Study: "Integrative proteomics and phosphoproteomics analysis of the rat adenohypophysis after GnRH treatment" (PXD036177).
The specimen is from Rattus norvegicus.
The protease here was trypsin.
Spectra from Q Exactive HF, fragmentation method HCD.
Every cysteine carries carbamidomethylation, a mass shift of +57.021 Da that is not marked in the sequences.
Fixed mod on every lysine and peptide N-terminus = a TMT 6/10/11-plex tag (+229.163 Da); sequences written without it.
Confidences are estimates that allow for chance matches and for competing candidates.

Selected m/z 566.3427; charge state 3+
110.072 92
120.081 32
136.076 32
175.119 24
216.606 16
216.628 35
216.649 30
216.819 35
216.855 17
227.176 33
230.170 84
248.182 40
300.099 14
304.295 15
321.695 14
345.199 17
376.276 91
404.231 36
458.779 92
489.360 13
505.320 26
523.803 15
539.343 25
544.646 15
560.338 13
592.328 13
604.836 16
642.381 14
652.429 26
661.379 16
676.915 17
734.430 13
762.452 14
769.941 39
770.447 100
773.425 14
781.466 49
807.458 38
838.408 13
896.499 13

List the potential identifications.
DKVDEYIK
Probability correct: 0.99

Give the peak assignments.
136.08 immonium Y; 230.17 cleaved tag; 345.20 b1; 376.28 y1; 458.78 b4^2; 489.36 y2; 560.34 prec-H2O^3; 604.84 b6^2; 652.43 y3; 661.38 b7^2; 676.92 y7^2; 781.47 y4; 896.50 y5

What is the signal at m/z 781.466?
The peak at m/z 781.466 is assigned to y4, which represents the last 4 residues (EYIK), charge 1+.

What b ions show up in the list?
b1, b4, b6 and b7.

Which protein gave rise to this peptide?
NEDD8-conjugating enzyme UBE2F (Ube2f, Q5U203), residues 174 to 181.